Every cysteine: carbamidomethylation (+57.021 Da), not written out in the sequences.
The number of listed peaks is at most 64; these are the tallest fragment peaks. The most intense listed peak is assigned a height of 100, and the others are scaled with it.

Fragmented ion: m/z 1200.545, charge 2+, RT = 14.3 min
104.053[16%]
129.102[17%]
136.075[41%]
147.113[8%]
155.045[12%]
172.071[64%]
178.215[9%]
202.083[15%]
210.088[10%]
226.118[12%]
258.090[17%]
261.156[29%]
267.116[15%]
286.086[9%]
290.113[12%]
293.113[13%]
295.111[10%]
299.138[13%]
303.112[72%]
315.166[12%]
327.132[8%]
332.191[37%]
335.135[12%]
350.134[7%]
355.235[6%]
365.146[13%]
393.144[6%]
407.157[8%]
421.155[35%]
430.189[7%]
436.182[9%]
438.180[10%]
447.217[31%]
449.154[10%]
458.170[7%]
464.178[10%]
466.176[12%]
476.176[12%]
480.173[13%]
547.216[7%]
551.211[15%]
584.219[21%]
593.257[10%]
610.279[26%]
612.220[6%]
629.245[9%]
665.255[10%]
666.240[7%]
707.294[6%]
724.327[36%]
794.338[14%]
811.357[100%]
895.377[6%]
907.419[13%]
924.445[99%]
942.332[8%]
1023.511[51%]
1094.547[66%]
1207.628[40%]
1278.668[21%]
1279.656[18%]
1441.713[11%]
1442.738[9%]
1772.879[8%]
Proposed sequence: GNMYYENSYALAVLSNYDANK
Chance of being right: 99%
Modified residues: none
Molecular formula: C106H154N26O36S
Calculated mass: 2399.0740 Da
Intensity explained: 82%
Fragment matches:
mz,ion
811.357,y7
924.445,y8
303.112,b3
1094.547,y10
172.071,b2
1023.511,y9
136.075,immonium Y
1207.628,y11
332.191,y3
724.327,y6
447.217,y4
261.156,y2
610.279,y5
1278.668,y12
129.102,y1-H2O
104.053,immonium M
202.083,int. NS
267.116,int. MY-CO
794.338,y7-NH3
365.146,int. NSY
293.113,int. YE
299.138,int. YY-CO
907.419,y8-NH3
480.173,int. SNYD
466.176,b4
155.045,b2-NH3
315.166,y3-NH3
1441.713,y13
438.180,a4
449.154,b4-NH3
593.257,y5-NH3
295.111,int. MY
464.178,int. NYDA
286.086,b3-NH3
629.245,b5
436.182,int. NSYA
327.132,int. YY
942.332,b8-NH3
147.113,y1
407.157,int. YEN
430.189,y4-NH3
350.134,int. YDA
355.235,int. ALAV
707.294,y6-NH3
612.220,b5-NH3

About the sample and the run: For digestion, trypsin was used. MS used: Orbitrap Fusion Lumos.